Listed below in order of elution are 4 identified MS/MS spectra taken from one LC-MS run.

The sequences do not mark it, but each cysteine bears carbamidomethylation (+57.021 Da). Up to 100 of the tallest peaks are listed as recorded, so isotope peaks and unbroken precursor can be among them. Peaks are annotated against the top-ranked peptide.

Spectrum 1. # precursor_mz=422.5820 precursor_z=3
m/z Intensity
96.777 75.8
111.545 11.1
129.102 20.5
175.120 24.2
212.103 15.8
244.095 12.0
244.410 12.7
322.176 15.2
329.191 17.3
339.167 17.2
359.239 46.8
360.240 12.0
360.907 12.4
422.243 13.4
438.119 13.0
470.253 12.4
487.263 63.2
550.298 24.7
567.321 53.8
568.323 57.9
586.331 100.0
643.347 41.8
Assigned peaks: 175.120 y(1) +R; 329.191 y(3) +PG; 487.263 y(5) +GT; 586.331 y(6) +V; 567.321 b(5); 568.323 y(6)-H2O; 550.298 b(5)-NH3; 212.103 internal NP
Top hit: KNPNIIVGTPGR, 90%

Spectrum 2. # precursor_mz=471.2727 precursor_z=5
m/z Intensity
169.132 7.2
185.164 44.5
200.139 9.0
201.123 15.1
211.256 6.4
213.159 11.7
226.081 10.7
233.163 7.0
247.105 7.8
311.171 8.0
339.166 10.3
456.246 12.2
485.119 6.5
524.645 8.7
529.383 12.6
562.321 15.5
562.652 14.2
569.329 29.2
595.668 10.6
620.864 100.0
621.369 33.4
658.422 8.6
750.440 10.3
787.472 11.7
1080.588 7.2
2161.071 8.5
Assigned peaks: 529.383 y(4); 658.422 y(5) +E; 787.472 y(6) +E; 620.864 y(10)++; 750.440 y(12)++ +MK; 562.321 y(14)+++ +NA; 213.159 b(2) +LV; 456.246 b(4) +EN; 569.329 b(5) +I; 200.139 y(3)-NH3++; 1080.588 b(19)-H2O++; 185.164 a(2); 562.652 y(14)+++ iso1; 621.369 y(10)++ iso1
Top hit: LVENIVNAMKPVEKEEIKLR, 90%

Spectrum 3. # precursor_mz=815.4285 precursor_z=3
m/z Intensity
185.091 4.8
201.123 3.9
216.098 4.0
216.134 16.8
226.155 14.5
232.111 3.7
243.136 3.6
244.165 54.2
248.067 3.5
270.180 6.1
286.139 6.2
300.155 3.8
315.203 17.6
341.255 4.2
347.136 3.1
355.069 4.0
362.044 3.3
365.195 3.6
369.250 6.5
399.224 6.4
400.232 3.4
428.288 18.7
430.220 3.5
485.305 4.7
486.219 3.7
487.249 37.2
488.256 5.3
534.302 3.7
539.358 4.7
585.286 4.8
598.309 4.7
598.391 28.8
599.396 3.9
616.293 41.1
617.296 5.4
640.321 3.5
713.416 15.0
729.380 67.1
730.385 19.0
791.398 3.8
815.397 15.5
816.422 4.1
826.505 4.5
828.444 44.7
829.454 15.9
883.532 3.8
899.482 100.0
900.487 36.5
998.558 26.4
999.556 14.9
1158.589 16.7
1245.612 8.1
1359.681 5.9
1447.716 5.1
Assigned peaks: 244.165 y(2) +PK; 487.249 y(5) +GGE; 616.293 y(6) +E; 729.380 y(7) +L; 365.195 y(7)++; 828.444 y(8) +V; 899.482 y(9) +A; 998.558 y(10) +V; 1158.589 y(11) +C; 1245.612 y(12) +S; 1359.681 y(13) +N; 216.134 b(2) +SK; 315.203 b(3) +V; 428.288 b(4) +I; 485.305 b(5) +G; 598.391 b(6) +I; 713.416 b(7) +D; 826.505 b(8) +L; 883.532 b(9) +G; 226.155 y(2)-H2O; 534.302 b(11)-H2O++; 216.098 internal TN; 243.136 internal LE; 270.180 internal VIG; 286.139 internal GID; 300.155 internal LEG; 341.255 internal KVI; 347.136 internal SCV; 399.224 internal IGID; 488.256 y(5) iso1; 599.396 b(6) iso1; 617.296 y(6) iso1; 730.385 y(7) iso1; 829.454 y(8) iso1; 900.487 y(9) iso1; 999.556 y(10) iso1
Top hit: SKVIGIDLGTTNSCVAVLEGGEPK, 99%

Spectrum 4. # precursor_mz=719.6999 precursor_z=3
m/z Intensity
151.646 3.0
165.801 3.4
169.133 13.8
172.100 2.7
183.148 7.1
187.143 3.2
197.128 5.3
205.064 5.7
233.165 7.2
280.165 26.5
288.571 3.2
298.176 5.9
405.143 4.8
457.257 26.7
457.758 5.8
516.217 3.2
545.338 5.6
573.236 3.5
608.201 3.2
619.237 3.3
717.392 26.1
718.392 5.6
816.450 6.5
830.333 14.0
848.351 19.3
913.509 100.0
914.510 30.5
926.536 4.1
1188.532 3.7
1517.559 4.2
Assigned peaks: 545.338 y(5); 717.392 y(7) +GD; 816.450 y(8) +V; 913.509 y(9) +P; 457.257 y(9)++; 205.064 b(2) +GM[Oxidation]; 405.143 b(4) +EA; 619.237 b(6) +VD; 848.351 b(9) +TGA; 830.333 b(9)-H2O; 169.133 internal VP-CO; 197.128 internal VP; 280.165 internal PIS-H2O; 298.176 internal PIS; 457.758 y(9)++ iso1; 718.392 y(7) iso1; 914.510 y(9) iso1
Top hit: GM[Oxidation]EAVDTGAPISVPVGDVTLGR, 90%

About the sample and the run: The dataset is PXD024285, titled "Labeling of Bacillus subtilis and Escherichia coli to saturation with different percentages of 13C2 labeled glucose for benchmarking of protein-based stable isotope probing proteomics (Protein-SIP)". The study covers Escherichia coli and Bacillus subtilis subsp. subtilis 6051-HGW. Cell pellets lysed in SDS/DTT buffer at 95 °C, FASP tryptic digestion; 400-800 ng peptides on C18 precolumn and 50 cm PepMap C18 column, 140 min gradient, Q Exactive Plus, MS1 resolution 70,000, data-dependent MS/MS. The sample: strain: ATCC 6051; material: cells; medium: Bacillus minimal medium with glucose; treatment: glucose-2-13C labeling; dose: 0% 13C2 glucose (natural abundance). Digestion enzyme: trypsin. Fragmentation by HCD; spectra measured on Q Exactive Plus.